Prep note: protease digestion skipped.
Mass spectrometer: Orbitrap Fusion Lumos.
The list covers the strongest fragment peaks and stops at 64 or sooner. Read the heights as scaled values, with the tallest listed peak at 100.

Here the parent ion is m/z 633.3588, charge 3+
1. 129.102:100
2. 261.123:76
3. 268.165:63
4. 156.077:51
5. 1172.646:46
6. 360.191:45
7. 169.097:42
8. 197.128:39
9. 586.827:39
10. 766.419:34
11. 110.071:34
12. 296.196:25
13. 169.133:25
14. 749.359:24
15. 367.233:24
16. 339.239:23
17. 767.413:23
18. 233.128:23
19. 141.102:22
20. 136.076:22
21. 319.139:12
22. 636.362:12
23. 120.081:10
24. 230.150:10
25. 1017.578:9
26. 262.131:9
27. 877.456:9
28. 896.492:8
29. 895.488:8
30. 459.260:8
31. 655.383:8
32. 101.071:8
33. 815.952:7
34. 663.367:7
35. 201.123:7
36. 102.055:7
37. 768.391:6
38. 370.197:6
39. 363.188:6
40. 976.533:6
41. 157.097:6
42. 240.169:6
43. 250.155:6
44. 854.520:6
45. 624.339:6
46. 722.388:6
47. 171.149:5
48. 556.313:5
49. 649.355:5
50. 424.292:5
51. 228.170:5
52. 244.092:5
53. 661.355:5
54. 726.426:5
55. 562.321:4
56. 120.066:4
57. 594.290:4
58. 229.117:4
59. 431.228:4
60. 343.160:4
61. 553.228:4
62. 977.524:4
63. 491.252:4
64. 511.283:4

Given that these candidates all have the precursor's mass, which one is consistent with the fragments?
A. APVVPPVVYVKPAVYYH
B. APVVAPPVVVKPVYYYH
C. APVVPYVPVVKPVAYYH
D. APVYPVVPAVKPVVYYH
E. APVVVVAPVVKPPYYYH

C
Matched b and y fragment ions: 10 for A, 7 for B, 13 for C, 10 for D and 7 for E.

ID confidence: almost certain
Ions assigned:
H immonium 110.07
Y immonium 136.08
a2 141.10
y1 156.08
b2 169.10
int. PV-CO 169.13
int. PV 197.13
int. VK 228.17
int. PY-CO 233.13
a3 240.17
b3-H2O 250.16
int. PY 261.12
b3 268.17
int. PVV 296.20
y2 319.14
a4 339.24
int. VPY 360.19
b4 367.23
int. PVVK 424.29
int. PVAY 431.23
int. VVPY 459.26
int. PVVPY 556.31
y10 2+ 586.83
int. PVAYY 594.29
y11 2+ 636.36
int. PVVPYV 655.38
y6 749.36
y13 2+ 766.42
y14 2+ 815.95
y7 877.46
y8 976.53
y10 1172.65